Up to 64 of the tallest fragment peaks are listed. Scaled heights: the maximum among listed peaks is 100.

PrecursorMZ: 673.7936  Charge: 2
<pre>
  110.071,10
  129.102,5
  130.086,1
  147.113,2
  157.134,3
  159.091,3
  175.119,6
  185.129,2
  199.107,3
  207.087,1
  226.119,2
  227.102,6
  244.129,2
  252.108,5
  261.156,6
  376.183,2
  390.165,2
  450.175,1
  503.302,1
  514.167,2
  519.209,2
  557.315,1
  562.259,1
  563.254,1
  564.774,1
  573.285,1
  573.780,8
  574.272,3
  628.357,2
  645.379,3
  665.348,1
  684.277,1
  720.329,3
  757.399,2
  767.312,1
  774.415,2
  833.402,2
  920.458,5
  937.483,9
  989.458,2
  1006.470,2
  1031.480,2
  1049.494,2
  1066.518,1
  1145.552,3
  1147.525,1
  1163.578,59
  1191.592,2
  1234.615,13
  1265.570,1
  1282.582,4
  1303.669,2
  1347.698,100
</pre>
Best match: HNM[+15.9949]DIGTWDNK - fairly high
Elemental formula: C56H83N17O20S | Theoretical neutral mass: 1345.5721 Da | Share of listed intensity explained: 16% | Bond coverage: 8 of 10 | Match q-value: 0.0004 | Measured neutral mass: 1345.573 Da
Ion assignments:
<pre>
  110.071,10 = immonium H
  129.102,5 = y1-H2O
  130.086,1 = y1-NH3
  147.113,2 = y1
  157.134,3 = unknown
  159.091,3 = immonium W
  175.119,6 = unknown
  185.129,2 = unknown
  199.107,3 = unknown
  207.087,1 = unknown
  226.119,2 = unknown
  227.102,6 = unknown
  244.129,2 = y2-NH3
  252.108,5 = b2
  261.156,6 = y2
  376.183,2 = y3
  390.165,2 = unknown
  450.175,1 = b4-CH4SO
  503.302,1 = unknown
  514.167,2 = b4
  519.209,2 = unknown
  557.315,1 = unknown
  562.259,1 = y4
  563.254,1 = b5-CH4SO
  564.774,1 = unknown
  573.285,1 = unknown
  573.780,8 = unknown
  574.272,3 = unknown
  628.357,2 = unknown
  645.379,3 = unknown
  665.348,1 = unknown
  684.277,1 = b6
  720.329,3 = y6
  757.399,2 = unknown
  767.312,1 = b7-H2O
  774.415,2 = unknown
  833.402,2 = y7
  920.458,5 = unknown
  937.483,9 = unknown
  989.458,2 = unknown
  1006.470,2 = unknown
  1031.480,2 = y9-CH4SO
  1049.494,2 = unknown
  1066.518,1 = unknown
  1145.552,3 = unknown
  1147.525,1 = unknown
  1163.578,59 = unknown
  1191.592,2 = unknown
  1234.615,13 = unknown
  1265.570,1 = unknown
  1282.582,4 = unknown
  1303.669,2 = unknown
  1347.698,100 = unknown
</pre>

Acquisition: Sample conditions: material: cells. Digested with trypsin. The instrument was Orbitrap Fusion Lumos.